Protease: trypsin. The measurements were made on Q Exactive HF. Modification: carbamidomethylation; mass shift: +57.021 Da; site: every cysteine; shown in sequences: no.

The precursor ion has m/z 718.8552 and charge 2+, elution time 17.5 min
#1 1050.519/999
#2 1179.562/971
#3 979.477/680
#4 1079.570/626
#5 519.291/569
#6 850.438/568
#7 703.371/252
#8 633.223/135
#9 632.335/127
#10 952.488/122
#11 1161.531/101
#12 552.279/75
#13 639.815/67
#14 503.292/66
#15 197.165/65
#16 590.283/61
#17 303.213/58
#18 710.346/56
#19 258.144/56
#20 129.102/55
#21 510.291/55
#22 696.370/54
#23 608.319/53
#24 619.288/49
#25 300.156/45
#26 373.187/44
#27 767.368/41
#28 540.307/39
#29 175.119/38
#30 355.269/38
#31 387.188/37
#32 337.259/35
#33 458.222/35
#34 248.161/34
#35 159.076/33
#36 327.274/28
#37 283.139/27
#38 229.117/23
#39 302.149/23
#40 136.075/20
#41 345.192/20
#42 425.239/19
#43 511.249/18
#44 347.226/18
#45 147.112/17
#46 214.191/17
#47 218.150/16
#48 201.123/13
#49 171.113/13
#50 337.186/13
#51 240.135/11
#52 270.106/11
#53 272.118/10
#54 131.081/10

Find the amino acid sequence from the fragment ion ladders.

Taking the precursor at m/z 718.8552 with its charge of 2+, we get a neutral mass of 1435.696 Da.

y ions, from the C-terminus, starting at water plus a proton (19.018):
y1 175.119: +156.101 = R
y2 303.213: +128.094 = K
y4 503.292: +200.079 = a gap that could be A + E
y5 632.335: +129.043 = E
y6 703.371: +71.036 = A
y7 850.438: +147.067 = F
y8 979.477: +129.039 = E
y9 1050.519: +71.042 = A
y10 1179.562: +129.043 = E
From the final y ion to the full peptide (MH+): 257.14 = a gap that could be E + K, or R + T

Stepping through the b ions from the N-terminus, beginning from a proton (1.007):
b2 159.076: +158.069 = a gap that could be A + S, or G + T
b3 258.144: +99.068 = V
b4 387.188: +129.044 = E
b5 458.222: +71.034 = A

Putting the steps together: [gap 158.069]VEAEFAE[gap 200.079]KR. This is not a full sequence.

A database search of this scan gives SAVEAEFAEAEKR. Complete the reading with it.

Gap 158.069 -> SA (158.069)
Gap 200.079 -> AE (200.080)
The peptide's calculated mass is 1435.694 Da.

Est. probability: 99%
Peaks accounted for: 131.081: a2; 159.076: b2; 171.113: int(AV); 175.119: y1; 201.123: int(VE-CO); 229.117: int(VE); 240.135: b3-H2O; 258.144: b3; 300.156: int(AVE); 303.213: y2; 387.188: b4; 458.222: b5; 503.292: y4; 590.283: y10²⁺; 632.335: y5; 639.815: y11²⁺; 703.371: y6; 710.346: parent-NH3²⁺; 850.438: y7; 979.477: y8; 1050.519: y9; 1179.562: y10
Likely co-fragmented peptide: KILPANTSVYVTK, charge 2, m/z 717.42; its peaks: 147.112: y1; 248.161: y2; 347.226: y3; 355.269: b3; 510.291: y4; 1079.570: y10